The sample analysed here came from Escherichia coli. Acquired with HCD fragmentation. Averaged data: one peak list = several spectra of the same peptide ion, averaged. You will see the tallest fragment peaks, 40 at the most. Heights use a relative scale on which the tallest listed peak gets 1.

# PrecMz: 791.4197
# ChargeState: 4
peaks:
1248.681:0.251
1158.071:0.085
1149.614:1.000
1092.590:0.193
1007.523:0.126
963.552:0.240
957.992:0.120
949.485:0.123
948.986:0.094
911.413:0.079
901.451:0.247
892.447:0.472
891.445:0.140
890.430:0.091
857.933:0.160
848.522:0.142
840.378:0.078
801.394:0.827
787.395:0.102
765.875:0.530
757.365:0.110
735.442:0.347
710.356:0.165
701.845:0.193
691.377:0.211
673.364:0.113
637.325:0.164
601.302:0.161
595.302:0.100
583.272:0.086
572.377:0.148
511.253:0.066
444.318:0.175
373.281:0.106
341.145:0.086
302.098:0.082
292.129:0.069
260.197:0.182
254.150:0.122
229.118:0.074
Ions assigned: {"y2": 260.197, "y3": 373.281, "y4": 444.318, "y5": 572.377, "y6": 735.442, "y7": 848.522, "y8": 963.552, "y9": 1092.590, "y10": 1149.614, "y11": 1248.681, "b6": 691.377, "b11^2": 637.325, "b12^2": 701.845, "b13^2": 765.875, "b14^2": 801.394, "b15^2": 857.933, "b16^2": 901.451, "b16^3": 601.302, "b17^2": 957.992, "b18^2": 1007.523, "b21^2": 1158.071, "b6-18": 673.364, "b13-17^2": 757.365, "b16-18^2": 892.447, "b17-18^2": 948.986, "b17-17^2": 949.485, "internal-DL": 229.118, "internal-YQ": 292.129, "internal-GED": 302.098, "internal-PEN": 341.145, "internal-PENLE": 583.272}
Putative peptide: KYGDKVPENLEEQAISLVGEDLYQALIK
Confidence: 99%
Formula: C142H228N34O47
Monoisotopic mass: 3161.6496 Da
Matched intensity: 88%
Source protein: UDP-galactopyranose mutase (glf, P37747)
Protein positions: 122-149
Residues whose order the peaks leave open: K1-V6, P7-E11, I27-K28